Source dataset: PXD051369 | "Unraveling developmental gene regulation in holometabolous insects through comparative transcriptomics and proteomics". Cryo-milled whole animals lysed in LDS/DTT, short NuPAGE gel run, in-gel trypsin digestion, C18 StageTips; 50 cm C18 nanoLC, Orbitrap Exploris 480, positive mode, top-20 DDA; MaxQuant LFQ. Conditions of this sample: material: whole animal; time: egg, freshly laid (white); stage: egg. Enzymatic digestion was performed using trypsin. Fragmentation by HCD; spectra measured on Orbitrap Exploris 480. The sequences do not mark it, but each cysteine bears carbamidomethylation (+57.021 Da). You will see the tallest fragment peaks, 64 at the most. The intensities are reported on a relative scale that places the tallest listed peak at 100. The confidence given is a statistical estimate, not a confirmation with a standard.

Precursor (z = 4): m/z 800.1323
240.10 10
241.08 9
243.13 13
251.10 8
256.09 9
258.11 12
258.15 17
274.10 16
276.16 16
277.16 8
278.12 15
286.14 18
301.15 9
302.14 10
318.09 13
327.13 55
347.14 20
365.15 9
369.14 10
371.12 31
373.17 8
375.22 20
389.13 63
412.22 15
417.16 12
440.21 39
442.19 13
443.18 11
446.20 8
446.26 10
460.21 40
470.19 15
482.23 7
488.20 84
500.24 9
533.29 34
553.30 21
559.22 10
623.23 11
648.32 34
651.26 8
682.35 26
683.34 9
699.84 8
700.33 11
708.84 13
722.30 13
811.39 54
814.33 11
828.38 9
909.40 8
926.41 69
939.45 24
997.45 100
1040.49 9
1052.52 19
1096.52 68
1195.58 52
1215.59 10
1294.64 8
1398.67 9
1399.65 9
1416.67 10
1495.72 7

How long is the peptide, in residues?
Residue count: 29.

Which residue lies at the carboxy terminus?
K (lysine).

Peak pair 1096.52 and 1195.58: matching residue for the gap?
Between the peaks lies a gap of 99.06, matching valine (V), for which the residue mass is 99.07.

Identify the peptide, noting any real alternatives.
ADSDVPNDILEEQLYNSVVVADYDSAVEK, firm

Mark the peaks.
y2	276.16
y3	375.22
y4	446.26
y5	533.29
y6	648.32
y7	811.39
y8	926.41
y9	997.45
y10	1096.52
y11	1195.58
y12	1294.64
y14	1495.72
b3	274.10
b4	389.13
b5	488.20
b8	814.33
b10	1040.49
y2-H2O	258.15
y13-H2O 2+	682.35
b3-H2O	256.09
b4-H2O	371.12
b5-H2O	470.19
b9-H2O	909.40
a5	460.21
EQ-H2O internal	240.10
LE internal	243.13
EQ internal	258.11
LY internal	277.16
YN internal	278.12
VAD internal	286.14
NSV internal	301.15
SDV internal	302.14
DSD internal	318.09
PND internal	327.13
YNS-H2O internal	347.14
YNS internal	365.15
DSAV internal	373.17
DSDV internal	417.16
PNDI internal	440.21
PNDIL internal	553.30

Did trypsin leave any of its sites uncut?
There are none.

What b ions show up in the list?
b3, b4, b5, b8 and b10.